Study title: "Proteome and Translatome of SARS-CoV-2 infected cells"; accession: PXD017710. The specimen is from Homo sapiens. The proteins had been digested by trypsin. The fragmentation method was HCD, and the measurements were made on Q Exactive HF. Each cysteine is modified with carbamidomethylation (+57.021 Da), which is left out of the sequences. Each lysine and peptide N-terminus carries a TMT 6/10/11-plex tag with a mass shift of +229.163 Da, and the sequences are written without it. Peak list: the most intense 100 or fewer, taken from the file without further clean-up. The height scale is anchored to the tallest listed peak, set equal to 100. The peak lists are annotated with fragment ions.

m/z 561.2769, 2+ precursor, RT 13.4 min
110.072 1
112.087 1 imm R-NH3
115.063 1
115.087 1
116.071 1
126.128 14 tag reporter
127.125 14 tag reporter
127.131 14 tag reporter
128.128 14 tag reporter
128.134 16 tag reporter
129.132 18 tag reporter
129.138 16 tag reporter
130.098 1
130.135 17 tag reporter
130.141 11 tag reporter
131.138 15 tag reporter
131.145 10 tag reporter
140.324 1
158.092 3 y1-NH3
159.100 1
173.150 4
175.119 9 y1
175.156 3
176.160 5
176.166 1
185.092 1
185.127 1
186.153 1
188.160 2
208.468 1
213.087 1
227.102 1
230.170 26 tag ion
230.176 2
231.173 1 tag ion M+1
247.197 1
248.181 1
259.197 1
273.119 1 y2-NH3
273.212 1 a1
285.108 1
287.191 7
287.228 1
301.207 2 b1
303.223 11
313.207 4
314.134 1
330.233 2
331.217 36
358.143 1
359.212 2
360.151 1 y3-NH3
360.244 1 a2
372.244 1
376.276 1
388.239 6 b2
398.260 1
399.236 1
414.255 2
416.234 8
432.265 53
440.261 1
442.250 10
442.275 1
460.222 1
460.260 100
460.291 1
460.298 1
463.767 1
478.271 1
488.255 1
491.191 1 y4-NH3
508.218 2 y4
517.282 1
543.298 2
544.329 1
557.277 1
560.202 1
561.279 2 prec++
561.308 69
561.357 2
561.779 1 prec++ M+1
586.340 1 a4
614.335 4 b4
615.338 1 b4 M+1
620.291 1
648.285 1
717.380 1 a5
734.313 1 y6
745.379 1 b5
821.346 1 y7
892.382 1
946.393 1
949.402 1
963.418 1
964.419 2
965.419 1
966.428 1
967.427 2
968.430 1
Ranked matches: {"ASPEMSDR": "high"}
Formula: C42[13C]4H77N12[15N]O17S; Calculated mass: 1120.5386 Da; Share of listed intensity explained: 38%; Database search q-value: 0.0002; Source protein: ELKS/Rab6-interacting/CAST family member 1 (ERC1, Q8IUD2); Location: 729-736; Protein's organism: Homo sapiens